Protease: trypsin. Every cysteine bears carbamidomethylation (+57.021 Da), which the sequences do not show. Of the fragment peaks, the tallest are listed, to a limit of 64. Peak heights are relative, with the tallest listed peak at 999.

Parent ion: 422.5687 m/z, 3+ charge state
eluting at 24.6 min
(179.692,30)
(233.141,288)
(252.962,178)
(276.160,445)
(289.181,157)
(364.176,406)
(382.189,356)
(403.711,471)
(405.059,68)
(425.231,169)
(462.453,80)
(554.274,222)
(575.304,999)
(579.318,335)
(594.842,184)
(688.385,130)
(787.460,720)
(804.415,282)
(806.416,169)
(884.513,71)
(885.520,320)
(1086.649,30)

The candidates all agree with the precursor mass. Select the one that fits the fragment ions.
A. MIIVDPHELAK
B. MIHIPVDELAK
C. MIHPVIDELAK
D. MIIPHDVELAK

(C)

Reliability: 99%
Peaks accounted for: y5 (575.30); y7 (787.46); b7^2+ (403.71); b3-H2O (364.18); b3 (382.19); b7 (806.42); y6 (688.39); y8 (884.51)